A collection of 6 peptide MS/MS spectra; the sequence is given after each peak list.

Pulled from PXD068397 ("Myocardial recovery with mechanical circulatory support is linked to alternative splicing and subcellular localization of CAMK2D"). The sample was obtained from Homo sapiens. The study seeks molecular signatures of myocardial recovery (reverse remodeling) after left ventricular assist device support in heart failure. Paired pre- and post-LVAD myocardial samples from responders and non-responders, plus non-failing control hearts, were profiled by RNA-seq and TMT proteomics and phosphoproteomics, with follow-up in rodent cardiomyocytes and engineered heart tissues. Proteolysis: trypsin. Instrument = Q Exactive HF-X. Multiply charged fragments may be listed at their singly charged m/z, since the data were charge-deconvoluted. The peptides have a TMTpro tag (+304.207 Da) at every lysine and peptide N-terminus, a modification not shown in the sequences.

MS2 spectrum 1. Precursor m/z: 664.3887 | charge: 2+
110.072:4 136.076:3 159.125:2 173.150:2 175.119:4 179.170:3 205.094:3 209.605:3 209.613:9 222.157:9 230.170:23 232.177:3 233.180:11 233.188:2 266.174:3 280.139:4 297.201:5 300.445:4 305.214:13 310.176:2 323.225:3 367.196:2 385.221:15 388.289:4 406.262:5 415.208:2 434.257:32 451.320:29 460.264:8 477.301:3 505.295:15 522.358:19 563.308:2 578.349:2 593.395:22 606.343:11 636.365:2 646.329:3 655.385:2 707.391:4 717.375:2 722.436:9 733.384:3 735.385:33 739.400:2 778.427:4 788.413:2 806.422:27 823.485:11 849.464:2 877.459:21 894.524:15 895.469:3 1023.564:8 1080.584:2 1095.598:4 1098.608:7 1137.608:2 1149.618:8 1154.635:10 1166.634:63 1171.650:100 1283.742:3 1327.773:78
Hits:
#1 EATEAAK (prob. 99%)
Theoretical neutral mass: 1326.7640 Da
Share of listed intensity explained: 51%
Fragment annotation: 1327.773 -> precursor; 735.385 -> b4; 434.257 -> b1; 451.320 -> y1; 806.422 -> b5; 593.395 -> y3; 877.459 -> b6; 522.358 -> y2; 505.295 -> b2; 894.524 -> y6; 305.214 -> cleaved tag; 823.485 -> y5; 606.343 -> b3; 722.436 -> y4; 406.262 -> a1; 707.391 -> a4; 778.427 -> a5; 477.301 -> a2; 655.385 -> precursor-H2O^2; 788.413 -> b5-H2O; 849.464 -> a6; 578.349 -> a3; 717.375 -> b4-H2O

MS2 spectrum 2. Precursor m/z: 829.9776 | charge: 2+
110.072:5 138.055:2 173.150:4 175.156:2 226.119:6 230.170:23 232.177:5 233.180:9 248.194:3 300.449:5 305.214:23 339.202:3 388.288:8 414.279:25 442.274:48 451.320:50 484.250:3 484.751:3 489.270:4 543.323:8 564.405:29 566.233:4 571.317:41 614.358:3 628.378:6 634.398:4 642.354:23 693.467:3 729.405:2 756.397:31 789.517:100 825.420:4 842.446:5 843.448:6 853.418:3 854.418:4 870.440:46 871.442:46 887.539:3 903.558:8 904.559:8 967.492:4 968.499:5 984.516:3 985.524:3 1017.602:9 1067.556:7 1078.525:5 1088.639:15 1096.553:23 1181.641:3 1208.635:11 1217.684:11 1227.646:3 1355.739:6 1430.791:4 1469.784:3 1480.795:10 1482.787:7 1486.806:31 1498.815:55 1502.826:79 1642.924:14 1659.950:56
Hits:
#1 HEANNPQLK (prob. 99%)
Theoretical neutral mass: 1657.9397 Da
Share of listed intensity explained: 58%
Fragment annotation: 789.517 -> y4; 451.320 -> y1; 442.274 -> b1; 871.442 -> b5 13C; 870.440 -> b5; 571.317 -> b2; 756.397 -> b4; 564.405 -> y2; 414.279 -> a1; 642.354 -> b3; 305.214 -> cleaved tag; 1088.639 -> y7; 1208.635 -> b8; 1217.684 -> y8; 1017.602 -> y6; 543.323 -> a2; 904.559 -> y5 13C; 903.558 -> y5; 226.119 -> internal-PQ; 1078.525 -> b7-NH3; 842.446 -> a5; 968.499 -> b6 13C; 110.072 -> imm(H); 967.492 -> b6; 614.358 -> a3; 339.202 -> internal-PQL; 853.418 -> b5-NH3; 484.751 -> b6^2 13C; 484.250 -> b6^2

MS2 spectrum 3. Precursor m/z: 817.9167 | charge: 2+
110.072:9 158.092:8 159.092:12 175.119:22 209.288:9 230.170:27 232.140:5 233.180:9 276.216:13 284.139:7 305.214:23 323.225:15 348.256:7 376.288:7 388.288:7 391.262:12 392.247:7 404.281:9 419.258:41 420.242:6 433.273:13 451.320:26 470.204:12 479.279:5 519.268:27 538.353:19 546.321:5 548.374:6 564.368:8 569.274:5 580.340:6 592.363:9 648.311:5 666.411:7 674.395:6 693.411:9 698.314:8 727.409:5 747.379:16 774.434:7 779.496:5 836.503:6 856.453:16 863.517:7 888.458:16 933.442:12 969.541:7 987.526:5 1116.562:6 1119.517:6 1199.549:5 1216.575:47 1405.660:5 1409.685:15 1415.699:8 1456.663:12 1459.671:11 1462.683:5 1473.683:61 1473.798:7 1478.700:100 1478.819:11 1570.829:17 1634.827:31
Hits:
#1 NPWGEVEWTGR (prob. 99%)
Theoretical neutral mass: 1633.8173 Da
Share of listed intensity explained: 38%
Fragment annotation: 1216.575 -> y10; 419.258 -> b1; 1634.827 -> precursor; 519.268 -> y4; 305.214 -> cleaved tag; 175.119 -> y1; 747.379 -> y6; 888.458 -> b5; 933.442 -> y8; 470.204 -> internal-PWGE; 391.262 -> a1; 159.092 -> imm(W); 698.314 -> internal-PWGEVE; 158.092 -> y1-NH3; 1116.562 -> b7; 1119.517 -> y9; 674.395 -> a3; 987.526 -> b6; 569.274 -> internal-PWGEV; 1199.549 -> y10-NH3; 648.311 -> y5; 232.140 -> y2

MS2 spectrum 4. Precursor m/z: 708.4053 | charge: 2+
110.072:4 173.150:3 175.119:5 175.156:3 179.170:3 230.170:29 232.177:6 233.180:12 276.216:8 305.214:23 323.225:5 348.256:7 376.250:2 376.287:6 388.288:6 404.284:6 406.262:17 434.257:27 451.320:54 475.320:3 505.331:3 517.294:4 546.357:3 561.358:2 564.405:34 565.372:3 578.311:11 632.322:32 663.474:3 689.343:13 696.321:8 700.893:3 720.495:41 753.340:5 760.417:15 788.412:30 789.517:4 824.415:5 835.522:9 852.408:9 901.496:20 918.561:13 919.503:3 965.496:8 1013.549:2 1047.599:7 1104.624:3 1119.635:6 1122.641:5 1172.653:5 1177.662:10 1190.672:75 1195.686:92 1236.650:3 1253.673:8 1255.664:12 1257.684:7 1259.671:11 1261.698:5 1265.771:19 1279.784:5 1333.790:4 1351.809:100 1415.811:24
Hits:
#1 M(ox)EDGVLK (prob. 98%)
Theoretical neutral mass: 1414.7987 Da
Share of listed intensity explained: 35%
Fragment annotation: 451.320 -> y1; 720.495 -> y4; 564.405 -> y2; 632.322 -> b3-CH4SO; 788.412 -> b5-CH4SO; 1415.811 -> precursor; 305.214 -> cleaved tag; 901.496 -> b6-CH4SO; 689.343 -> b4-CH4SO; 852.408 -> b5; 835.522 -> y5; 696.321 -> b3; 965.496 -> b6; 824.415 -> a5; 753.340 -> b4; 517.294 -> b2-CH4SO; 663.474 -> y3

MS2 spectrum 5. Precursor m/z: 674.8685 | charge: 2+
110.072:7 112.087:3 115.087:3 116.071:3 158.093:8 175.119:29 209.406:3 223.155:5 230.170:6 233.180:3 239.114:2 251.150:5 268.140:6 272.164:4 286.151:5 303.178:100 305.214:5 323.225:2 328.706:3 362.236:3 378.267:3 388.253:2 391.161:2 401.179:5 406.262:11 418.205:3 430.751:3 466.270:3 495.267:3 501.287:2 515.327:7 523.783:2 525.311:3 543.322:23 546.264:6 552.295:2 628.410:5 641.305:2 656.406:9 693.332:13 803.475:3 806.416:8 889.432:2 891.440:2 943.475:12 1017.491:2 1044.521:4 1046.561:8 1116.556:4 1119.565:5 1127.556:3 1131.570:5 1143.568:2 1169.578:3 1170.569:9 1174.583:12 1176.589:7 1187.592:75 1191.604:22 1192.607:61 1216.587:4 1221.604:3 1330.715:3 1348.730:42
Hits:
#1 THIFGADGAR (prob. 99%)
Theoretical neutral mass: 1347.7220 Da
Share of listed intensity explained: 56%
Fragment annotation: 303.178 -> y3; 1348.730 -> precursor; 175.119 -> y1; 543.322 -> b2; 693.332 -> y7; 943.475 -> y9; 406.262 -> b1; 656.406 -> b3; 158.093 -> y1-NH3; 806.416 -> y8; 1046.561 -> b7; 110.072 -> imm(H); 515.327 -> a2; 546.264 -> y6; 305.214 -> cleaved tag; 286.151 -> y3-NH3; 628.410 -> a3; 223.155 -> internal-HI-CO; 251.150 -> internal-HI; 401.179 -> y4-NH3; 112.087 -> imm(R-NH3); 378.267 -> a1; 525.311 -> b2-H2O; 430.751 -> b5^2; 418.205 -> y4; 466.270 -> b6^2; 803.475 -> b4; 552.295 -> b8^2; 391.161 -> internal-FGAD; 523.783 -> b7^2

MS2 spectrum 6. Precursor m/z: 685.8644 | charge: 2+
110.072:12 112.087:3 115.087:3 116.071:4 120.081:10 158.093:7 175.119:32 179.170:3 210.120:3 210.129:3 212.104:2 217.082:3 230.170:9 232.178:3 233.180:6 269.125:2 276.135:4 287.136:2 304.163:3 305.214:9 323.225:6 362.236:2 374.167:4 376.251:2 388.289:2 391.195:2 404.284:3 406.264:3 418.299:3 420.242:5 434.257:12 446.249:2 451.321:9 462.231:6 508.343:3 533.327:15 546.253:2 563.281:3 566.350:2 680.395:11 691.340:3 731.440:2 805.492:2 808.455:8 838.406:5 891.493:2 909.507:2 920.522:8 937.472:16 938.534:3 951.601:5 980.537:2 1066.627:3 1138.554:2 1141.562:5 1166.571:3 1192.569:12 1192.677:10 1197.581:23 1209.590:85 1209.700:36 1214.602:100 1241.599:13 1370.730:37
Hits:
#1 EVFQTASER (prob. 99%)
Theoretical neutral mass: 1369.7162 Da
Share of listed intensity explained: 33%
Fragment annotation: 1370.730 -> precursor; 175.119 -> y1; 937.472 -> y8; 533.327 -> b2; 434.257 -> b1; 680.395 -> b3; 120.081 -> imm(F); 305.214 -> cleaved tag; 808.455 -> b4; 158.093 -> y1-NH3; 462.231 -> y4; 838.406 -> y7; 374.167 -> y3-NH3; 112.087 -> imm(R-NH3); 563.281 -> y5; 406.264 -> a1; 691.340 -> y6; 304.163 -> y2; 391.195 -> y3; 287.136 -> y2-NH3; 909.507 -> b5; 546.253 -> y5-NH3; 891.493 -> b5-H2O; 980.537 -> b6